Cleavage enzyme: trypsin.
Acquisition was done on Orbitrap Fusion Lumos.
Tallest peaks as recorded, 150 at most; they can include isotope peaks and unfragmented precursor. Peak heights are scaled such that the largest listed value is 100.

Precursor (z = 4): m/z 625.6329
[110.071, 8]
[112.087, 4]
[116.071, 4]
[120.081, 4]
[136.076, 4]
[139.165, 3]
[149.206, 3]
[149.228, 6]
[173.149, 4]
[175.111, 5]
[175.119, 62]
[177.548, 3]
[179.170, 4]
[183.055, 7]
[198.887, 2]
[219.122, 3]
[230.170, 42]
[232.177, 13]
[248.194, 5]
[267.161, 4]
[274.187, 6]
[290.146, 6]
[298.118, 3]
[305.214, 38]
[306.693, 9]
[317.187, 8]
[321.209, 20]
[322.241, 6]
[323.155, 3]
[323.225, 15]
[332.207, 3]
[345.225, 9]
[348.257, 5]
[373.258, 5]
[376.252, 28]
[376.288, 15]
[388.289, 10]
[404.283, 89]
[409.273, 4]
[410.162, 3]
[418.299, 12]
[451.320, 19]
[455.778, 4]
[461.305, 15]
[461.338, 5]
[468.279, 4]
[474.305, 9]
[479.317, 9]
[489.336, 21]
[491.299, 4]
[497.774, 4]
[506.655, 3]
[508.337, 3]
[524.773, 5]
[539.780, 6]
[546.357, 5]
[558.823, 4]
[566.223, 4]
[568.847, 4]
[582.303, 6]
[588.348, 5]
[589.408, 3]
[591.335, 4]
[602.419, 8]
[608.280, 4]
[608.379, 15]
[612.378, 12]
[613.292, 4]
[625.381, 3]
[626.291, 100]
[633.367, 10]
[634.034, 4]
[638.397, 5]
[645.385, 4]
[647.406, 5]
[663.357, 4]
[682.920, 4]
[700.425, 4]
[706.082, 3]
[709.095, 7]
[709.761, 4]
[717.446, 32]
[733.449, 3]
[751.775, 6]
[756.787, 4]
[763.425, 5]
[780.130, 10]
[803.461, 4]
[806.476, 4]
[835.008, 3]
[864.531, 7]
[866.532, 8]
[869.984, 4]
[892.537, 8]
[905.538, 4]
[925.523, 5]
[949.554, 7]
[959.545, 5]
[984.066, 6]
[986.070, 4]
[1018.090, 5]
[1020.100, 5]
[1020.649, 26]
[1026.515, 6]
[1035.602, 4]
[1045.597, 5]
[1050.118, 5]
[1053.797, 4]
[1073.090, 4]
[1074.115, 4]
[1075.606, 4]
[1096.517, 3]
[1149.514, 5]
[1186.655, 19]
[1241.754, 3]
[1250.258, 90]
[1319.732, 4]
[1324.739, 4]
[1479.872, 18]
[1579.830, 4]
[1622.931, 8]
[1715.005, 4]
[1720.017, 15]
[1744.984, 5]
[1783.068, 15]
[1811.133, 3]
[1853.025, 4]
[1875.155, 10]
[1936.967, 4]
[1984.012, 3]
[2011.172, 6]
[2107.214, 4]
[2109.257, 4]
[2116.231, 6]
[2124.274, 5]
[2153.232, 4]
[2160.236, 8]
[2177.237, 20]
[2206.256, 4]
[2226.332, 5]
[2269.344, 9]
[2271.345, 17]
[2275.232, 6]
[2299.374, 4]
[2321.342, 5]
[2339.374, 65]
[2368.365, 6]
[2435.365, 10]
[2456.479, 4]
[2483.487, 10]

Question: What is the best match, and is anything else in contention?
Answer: [+304.2071]-ALLDNTK[+304.2071]DK[+304.2071]NTVVR
Conf.: very high, 99%

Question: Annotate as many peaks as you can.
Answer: R-NH3 immonium at 112.087, y1 at 175.119, y2 at 274.187, cleaved tag at 305.214, a1 at 348.257, y3 at 373.258, b1 at 376.252, a2 at 461.338, y4 at 474.305, b2 at 489.336, y5 at 588.348, b3 at 602.419, y11³⁺ at 633.367, b7²⁺ at 682.920, b11³⁺ at 709.761, b4 at 717.446, int(DNTK[+304.2071]) at 763.425, y9²⁺ at 835.008, y11²⁺ at 949.554, y6 at 1020.649, prec²⁺ at 1250.258, b8 at 1479.872, y10 at 1783.068, y12 at 2011.172, y13-NH3 at 2107.214, b11-H2O at 2109.257, y13 at 2124.274, b12 at 2226.332

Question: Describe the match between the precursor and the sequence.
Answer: The calculated m/z equals 625.6323; accordingly, the error equals +0.9 ppm.

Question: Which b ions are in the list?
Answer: b1, b2, b3, b4, b7, b8, b11 and b12.

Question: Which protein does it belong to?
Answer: Stalled ribosome sensor GCN1 (Gcn1, E9PVA8), residues 2596 to 2609.